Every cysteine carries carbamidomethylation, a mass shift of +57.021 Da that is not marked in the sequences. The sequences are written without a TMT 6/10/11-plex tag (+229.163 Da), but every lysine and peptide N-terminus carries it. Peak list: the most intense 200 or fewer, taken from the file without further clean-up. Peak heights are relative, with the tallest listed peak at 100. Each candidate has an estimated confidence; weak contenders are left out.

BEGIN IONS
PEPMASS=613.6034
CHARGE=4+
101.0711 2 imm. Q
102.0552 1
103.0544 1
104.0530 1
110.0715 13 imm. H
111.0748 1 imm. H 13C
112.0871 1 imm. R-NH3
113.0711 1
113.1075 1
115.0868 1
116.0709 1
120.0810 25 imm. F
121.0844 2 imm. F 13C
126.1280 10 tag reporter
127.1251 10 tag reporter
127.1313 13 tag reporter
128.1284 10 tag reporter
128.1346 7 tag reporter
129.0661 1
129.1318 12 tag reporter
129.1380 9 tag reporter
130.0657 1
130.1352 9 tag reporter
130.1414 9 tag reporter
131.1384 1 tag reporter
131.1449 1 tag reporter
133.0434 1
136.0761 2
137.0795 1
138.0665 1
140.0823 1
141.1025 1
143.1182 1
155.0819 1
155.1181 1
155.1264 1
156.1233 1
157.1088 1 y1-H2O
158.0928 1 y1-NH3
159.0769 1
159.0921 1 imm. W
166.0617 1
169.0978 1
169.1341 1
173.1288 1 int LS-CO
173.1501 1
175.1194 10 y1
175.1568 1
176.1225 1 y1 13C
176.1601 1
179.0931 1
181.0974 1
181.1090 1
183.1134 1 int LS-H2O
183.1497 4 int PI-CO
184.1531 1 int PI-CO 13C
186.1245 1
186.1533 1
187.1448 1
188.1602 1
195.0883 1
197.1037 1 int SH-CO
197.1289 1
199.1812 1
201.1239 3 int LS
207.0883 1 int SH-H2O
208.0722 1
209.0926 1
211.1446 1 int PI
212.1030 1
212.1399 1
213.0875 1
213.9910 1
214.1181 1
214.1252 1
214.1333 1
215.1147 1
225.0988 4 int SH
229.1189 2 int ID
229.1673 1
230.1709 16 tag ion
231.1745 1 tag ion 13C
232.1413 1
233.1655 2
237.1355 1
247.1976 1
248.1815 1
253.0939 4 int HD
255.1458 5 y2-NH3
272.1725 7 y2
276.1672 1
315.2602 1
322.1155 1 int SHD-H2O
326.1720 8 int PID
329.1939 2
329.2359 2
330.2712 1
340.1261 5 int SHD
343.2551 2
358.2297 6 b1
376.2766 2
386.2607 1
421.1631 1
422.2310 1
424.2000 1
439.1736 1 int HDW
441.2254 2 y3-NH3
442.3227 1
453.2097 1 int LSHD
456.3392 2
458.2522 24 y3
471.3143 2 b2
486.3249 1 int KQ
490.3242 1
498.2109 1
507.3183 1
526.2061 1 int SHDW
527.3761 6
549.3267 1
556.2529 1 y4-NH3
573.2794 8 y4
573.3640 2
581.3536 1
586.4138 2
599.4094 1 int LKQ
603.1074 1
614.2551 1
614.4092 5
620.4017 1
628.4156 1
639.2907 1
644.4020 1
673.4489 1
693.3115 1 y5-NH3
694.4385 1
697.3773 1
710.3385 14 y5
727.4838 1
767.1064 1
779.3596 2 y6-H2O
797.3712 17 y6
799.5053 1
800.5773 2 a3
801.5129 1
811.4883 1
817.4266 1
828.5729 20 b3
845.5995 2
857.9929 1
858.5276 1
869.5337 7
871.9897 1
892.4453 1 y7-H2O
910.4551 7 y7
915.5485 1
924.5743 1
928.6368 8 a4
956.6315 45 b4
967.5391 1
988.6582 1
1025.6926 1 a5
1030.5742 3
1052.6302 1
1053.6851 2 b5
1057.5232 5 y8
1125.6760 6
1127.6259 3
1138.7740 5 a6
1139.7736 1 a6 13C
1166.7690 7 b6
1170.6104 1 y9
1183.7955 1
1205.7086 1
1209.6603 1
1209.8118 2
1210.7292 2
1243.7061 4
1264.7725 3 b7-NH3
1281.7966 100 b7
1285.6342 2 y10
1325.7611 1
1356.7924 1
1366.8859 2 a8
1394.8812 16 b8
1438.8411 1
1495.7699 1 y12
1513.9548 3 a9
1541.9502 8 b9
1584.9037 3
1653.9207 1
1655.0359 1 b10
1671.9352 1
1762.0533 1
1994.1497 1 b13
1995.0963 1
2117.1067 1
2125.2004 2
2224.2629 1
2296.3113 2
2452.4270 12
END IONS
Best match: QLKQPIDIFLSHDWPR
Confidence: 0.99
Calculated monoisotopic mass: 2450.3840 Da | Mass error: +0.2 ppm | Intensity explained: 78% | Backbone bonds with an ion: 15 of 15 | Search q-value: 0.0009 | Neutral mass: 2450.384 Da

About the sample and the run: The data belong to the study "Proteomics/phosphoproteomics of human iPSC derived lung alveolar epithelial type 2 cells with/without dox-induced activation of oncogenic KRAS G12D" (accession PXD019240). Sampled organism(s): Homo sapiens. Experimental condition: strain: iPSC line with NKX2-1 GFP and SFTPC tdTomato reporters; material: iPSC-derived alveolar epithelial type 2 cells; genotype: doxycycline-inducible KRAS G12D in AAVS1; extract: whole proteome; tmt mix: doxycycline vs vehicle. Digestion protease: trypsin. Which instrument? Q Exactive HF-X. Peaks come from MaxQuant's processed lists, in which most multiply charged fragments are given as 1+.